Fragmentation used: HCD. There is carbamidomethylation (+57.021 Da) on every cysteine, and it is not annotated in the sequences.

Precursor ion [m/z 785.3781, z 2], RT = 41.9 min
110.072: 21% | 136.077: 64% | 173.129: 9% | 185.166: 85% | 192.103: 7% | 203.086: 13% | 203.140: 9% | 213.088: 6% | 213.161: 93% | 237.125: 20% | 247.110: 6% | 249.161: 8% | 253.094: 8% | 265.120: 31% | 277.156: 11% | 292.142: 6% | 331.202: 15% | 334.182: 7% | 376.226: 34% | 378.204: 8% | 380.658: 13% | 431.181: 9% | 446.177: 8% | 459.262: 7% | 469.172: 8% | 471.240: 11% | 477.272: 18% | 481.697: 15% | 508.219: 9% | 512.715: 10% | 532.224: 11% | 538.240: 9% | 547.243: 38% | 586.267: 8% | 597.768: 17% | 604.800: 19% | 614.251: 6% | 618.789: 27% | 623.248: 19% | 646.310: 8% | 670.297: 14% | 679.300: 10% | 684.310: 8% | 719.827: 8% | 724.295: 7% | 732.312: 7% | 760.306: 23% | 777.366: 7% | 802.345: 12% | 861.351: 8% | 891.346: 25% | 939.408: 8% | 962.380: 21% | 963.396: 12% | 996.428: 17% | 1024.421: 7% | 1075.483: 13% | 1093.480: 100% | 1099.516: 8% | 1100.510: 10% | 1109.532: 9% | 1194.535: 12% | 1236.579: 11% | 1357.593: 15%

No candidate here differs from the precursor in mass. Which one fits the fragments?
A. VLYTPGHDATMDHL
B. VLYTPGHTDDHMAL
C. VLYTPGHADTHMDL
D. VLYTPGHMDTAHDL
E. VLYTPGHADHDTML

B, peptide VLYTPGHTDDHMAL. How many b and y ions match? 13 for A, 21 for B, 13 for C, 13 for D and 13 for E.

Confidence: high
What each peak is: {"110.07": "Imm-H", "136.08": "Imm-Y", "185.17": "a(2)", "203.09": "int MA", "203.14": "y(2)", "213.16": "b(2)", "237.13": "int YT-CO", "247.11": "int YT-H2O", "249.16": "int LY-CO", "253.09": "int DH", "265.12": "int YT", "277.16": "int LY", "292.14": "int PGH", "334.18": "y(3)", "376.23": "b(3)", "378.20": "int LYT", "459.26": "b(4)-H2O", "469.17": "int HTDD", "471.24": "y(4)", "477.27": "b(4)", "508.22": "int PGHTD", "538.24": "y(10)-H2O^2", "547.24": "y(10)^2", "586.27": "y(5)", "597.77": "y(11)^2", "618.79": "b(11)^2", "623.25": "int PGHTDD", "670.30": "y(12)-H2O^2", "679.30": "y(12)^2", "684.31": "b(12)^2", "719.83": "b(13)^2", "802.35": "y(7)", "939.41": "y(8)", "996.43": "y(9)", "1093.48": "y(10)", "1099.52": "b(10)", "1100.51": "b(10) iso1", "1194.54": "y(11)", "1236.58": "b(11)", "1357.59": "y(12)"}